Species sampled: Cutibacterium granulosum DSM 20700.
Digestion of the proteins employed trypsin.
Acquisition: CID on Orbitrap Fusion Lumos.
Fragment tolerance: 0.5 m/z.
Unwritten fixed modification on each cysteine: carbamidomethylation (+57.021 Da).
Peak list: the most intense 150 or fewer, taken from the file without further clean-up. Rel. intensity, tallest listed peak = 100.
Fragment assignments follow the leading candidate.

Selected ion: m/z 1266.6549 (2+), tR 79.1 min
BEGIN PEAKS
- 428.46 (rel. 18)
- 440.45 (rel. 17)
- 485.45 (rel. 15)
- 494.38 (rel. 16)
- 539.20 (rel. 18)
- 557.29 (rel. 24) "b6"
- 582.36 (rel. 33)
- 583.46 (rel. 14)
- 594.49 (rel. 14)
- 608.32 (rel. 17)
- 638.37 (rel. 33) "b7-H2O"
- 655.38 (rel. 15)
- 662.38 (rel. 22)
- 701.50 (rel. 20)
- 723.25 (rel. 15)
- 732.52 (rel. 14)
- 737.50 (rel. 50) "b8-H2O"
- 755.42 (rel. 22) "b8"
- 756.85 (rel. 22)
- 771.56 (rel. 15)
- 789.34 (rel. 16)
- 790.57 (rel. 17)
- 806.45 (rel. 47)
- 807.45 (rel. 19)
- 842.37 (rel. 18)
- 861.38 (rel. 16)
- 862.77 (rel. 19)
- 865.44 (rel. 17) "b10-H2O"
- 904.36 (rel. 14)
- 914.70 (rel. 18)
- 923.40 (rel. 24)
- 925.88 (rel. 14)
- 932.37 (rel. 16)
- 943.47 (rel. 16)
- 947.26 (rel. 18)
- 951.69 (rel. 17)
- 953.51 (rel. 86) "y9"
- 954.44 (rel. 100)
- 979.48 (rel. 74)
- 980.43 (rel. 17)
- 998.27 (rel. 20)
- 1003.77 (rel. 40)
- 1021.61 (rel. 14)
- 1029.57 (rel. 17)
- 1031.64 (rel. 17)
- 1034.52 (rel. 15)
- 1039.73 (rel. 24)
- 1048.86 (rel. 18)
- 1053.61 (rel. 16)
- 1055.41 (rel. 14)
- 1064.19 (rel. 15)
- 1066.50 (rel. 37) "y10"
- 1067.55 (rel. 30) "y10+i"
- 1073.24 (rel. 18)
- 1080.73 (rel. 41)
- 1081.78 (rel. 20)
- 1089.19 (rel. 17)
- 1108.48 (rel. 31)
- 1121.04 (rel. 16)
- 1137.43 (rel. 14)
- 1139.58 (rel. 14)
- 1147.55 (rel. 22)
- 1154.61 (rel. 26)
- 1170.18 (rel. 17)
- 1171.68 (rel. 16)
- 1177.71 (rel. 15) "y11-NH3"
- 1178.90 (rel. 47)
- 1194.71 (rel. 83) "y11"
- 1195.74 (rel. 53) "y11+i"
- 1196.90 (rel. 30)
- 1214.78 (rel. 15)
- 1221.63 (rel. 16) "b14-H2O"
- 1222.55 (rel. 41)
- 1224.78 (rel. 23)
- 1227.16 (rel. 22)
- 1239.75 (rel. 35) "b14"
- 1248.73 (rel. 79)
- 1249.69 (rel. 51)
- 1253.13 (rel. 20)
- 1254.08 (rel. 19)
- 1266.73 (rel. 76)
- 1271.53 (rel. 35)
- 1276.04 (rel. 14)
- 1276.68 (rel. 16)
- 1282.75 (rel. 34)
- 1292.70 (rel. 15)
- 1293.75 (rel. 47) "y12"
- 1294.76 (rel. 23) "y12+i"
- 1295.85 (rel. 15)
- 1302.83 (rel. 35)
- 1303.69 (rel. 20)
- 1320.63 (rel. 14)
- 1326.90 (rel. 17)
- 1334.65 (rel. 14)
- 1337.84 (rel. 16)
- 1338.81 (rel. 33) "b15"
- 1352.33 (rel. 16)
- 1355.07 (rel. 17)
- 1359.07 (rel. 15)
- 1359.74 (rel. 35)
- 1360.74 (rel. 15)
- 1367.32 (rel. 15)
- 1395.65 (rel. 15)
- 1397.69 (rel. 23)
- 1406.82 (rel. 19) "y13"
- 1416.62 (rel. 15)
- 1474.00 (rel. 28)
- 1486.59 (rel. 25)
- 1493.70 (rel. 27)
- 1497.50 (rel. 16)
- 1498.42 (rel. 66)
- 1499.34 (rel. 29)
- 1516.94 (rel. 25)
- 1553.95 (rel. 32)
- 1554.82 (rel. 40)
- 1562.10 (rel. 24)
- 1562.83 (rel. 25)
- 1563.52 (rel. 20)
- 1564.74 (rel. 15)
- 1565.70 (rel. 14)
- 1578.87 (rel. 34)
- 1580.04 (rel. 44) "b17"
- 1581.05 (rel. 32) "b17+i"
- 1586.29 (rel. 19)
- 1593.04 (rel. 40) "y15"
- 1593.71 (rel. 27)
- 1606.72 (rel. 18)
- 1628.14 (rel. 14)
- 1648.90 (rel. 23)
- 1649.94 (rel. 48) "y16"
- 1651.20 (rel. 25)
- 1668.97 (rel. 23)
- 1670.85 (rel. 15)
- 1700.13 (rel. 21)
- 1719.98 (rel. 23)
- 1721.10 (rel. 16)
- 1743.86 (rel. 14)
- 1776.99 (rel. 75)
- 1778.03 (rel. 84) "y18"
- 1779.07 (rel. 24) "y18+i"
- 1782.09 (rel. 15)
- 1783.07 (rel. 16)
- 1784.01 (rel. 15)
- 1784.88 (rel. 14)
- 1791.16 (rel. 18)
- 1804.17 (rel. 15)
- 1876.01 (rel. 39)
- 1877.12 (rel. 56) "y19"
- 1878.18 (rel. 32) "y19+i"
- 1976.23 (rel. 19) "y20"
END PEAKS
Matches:
1. EAAN[Deamidated]GLVVGAGN[Deamidated]ALVQIGSETDFVAK (likely, 75%)
2. EAAN[Deamidated]GLVVGAGNALVQIGSETDFVAK via the M+1 peak (unlikely, 5%)
Taxon: Cutibacterium granulosum
Observed mass: 2531.295 Da